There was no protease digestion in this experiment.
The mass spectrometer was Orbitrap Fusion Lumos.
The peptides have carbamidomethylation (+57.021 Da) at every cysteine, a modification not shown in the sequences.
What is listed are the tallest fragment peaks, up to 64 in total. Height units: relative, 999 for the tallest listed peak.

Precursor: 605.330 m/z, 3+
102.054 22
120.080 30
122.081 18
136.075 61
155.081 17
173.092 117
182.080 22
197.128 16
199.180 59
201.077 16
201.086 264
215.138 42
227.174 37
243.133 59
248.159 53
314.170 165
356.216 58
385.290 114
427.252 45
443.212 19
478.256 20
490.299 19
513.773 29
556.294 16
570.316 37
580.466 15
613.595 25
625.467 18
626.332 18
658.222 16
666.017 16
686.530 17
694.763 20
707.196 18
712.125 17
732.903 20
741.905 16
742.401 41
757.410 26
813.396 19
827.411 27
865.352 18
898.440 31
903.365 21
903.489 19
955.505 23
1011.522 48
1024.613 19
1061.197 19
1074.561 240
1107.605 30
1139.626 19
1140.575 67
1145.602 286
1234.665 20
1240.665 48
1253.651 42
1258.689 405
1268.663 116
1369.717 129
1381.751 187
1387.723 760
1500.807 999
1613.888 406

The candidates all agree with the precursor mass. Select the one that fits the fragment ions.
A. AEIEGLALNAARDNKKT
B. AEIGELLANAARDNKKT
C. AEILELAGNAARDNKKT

The answer is C. Per candidate, the matched b and y ions number 8 for A, 7 for B and 13 for C.

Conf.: 0.99
Labelled peaks:
- y1-H2O, 102.054
- a2, 173.092
- internal IL-CO, 199.180
- b2, 201.086
- internal EI-CO, 215.138
- internal IL, 227.174
- internal EI, 243.133
- y2, 248.159
- b3, 314.170
- internal EIL, 356.216
- b4, 427.252
- y4, 490.299
- b5, 556.294
- y14-H2O 2+, 741.905
- y14-NH3 2+, 742.401
- y8, 903.489
- y10, 1074.561
- y11, 1145.602
- y12-H2O, 1240.665
- y12, 1258.689
- y13-H2O, 1369.717
- y13, 1387.723
- y14, 1500.807
- y15, 1613.888